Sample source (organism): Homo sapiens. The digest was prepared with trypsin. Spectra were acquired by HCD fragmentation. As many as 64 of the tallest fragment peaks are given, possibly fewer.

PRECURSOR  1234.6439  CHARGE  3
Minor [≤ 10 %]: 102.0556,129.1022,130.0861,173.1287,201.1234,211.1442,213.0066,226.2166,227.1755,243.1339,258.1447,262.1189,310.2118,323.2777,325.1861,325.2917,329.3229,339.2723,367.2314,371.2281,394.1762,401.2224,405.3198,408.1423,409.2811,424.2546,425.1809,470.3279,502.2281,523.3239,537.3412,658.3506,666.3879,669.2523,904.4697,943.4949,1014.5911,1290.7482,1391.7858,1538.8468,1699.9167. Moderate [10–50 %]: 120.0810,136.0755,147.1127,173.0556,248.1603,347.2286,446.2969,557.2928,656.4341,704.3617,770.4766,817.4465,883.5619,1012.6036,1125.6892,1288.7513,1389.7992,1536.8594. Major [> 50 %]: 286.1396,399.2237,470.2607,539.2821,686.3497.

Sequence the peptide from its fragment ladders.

Precursor record: m/z 1234.6439 | charge 3+ | neutral mass 3700.910 Da.

y series, read from the C-terminus, starting from water plus a proton (19.018):
y1 147.1127: +128.0949 = K
y2 248.1603: +101.0476 = T
y3 347.2286: +99.0683 = V
y4 446.2969: +99.0683 = V
y6 656.4341: +210.1372 = a gap consistent with L/I + P
y7 770.4766: +114.0425 = N
y8 883.5619: +113.0853 = L/I
y9 1012.6036: +129.0417 = E
y10 1125.6892: +113.0856 = L/I
y11 1288.7513: +163.0621 = Y
y12 1389.7992: +101.0479 = T
y13 1536.8594: +147.0602 = F
y14 1699.9167: +163.0573 = Y
Going from the last y ion to the whole peptide (MH+): 2002.00 = a stretch that the mass alone does not identify

Series: b; read from: N-terminus; start: a proton (1.007):
b? 173.0556: +172.0483 = a gap consistent with D + G
b? 286.1396: +113.0840 = L/I
b? 399.2237: +113.0841 = L/I
b? 470.2607: +71.0370 = A
b? 557.2928: +87.0321 = S
b? 704.3617: +147.0689 = F
b? 817.4465: +113.0848 = L/I
b? 904.4697: +87.0232 = S

From b 904.4697, y 1699.9167 and the neutral mass: 1098.54 = a stretch that the mass alone does not identify

Combined: {172.0483}LLASFLS{1098.54}YFTYLELN{210.1372}VVTK. These steps give only the mass of each gap. Each L may be isoleucine.

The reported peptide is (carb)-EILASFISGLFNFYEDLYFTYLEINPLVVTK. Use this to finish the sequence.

(carb)-E accounts for the 172.0483 gap (calc. 172.048).
GLFNFYEDL accounts for the 1098.54 gap (calc. 1098.502).
PL accounts for the 210.1372 gap (calc. 210.137).
Total: 3700.896 Da calculated, 3700.910 Da from the precursor.

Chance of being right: 99%
Explained peaks: 399.2237 [b3+], 686.3497 [b6-H2O+], 286.1396 [b2+], 539.2821 [b5-H2O+], 470.2607 [b4+], 770.4766 [y7+], 1012.6036 [y9+], 656.4341 [y6+], 347.2286 [y3+], 817.4465 [b7+], 883.5619 [y8+], 1125.6892 [y10+], 173.0556 [b1+], 248.1603 [y2+], 557.2928 [b5+], 1288.7513 [y11+], 147.1127 [y1+], 1389.7992 [y12+], 1536.8594 [y13+], 704.3617 [b6+], 136.0755 [imm. Y], 446.2969 [y4+], 120.0810 [imm. F], 129.1022 [y1-H2O+], 310.2118 [int PLV], 1699.9167 [y14+], 424.2546 [int NPLV], 943.4949 [b9-H2O+], 371.2281 [a3+], 258.1447 [a2+], 211.1442 [int PL], 262.1189 [int FN], 325.1861 [int INP], 408.1423 [int YED], 409.2811 [int PLVV], 227.1755 [int IL], 130.0861 [y1-NH3+], 904.4697 [b8+], 201.1234 [int IS], 173.1287 [int IS-CO], 102.0556 [imm. E], 425.1809 [int NFY], 243.1339 [int LE]